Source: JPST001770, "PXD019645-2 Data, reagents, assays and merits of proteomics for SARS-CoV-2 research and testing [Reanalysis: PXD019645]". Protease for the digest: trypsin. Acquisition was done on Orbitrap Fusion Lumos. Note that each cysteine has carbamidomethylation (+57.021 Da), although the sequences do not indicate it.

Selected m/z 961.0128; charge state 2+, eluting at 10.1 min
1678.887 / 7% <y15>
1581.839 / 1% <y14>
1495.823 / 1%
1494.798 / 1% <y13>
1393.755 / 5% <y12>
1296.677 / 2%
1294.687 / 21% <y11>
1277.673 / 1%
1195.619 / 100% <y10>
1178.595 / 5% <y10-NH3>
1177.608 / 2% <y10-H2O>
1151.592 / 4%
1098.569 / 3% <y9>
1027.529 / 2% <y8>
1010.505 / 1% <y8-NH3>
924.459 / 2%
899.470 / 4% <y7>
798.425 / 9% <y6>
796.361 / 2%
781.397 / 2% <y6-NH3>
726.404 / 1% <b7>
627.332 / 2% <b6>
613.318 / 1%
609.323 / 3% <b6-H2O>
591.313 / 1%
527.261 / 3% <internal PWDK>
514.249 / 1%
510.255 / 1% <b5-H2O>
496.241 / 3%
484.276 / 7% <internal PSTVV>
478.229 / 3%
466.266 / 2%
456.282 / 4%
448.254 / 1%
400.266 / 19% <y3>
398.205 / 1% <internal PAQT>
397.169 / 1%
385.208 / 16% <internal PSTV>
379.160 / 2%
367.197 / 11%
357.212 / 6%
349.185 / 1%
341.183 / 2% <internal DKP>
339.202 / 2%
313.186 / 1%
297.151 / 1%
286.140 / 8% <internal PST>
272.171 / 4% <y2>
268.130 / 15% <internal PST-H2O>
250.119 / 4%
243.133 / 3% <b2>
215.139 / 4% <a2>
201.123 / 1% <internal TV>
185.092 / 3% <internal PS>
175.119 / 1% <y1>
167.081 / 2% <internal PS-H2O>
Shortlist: {"IEPSTVVPAQTPWDKPR": "99%"}
Modified residues: none; Error: +0.3 ppm; Intensity explained: 82%; Cleavages seen: 13 of 16; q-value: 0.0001; Measured neutral mass: 1920.011 Da; Order not fixed by the main ion series: I1-E2, P12-D14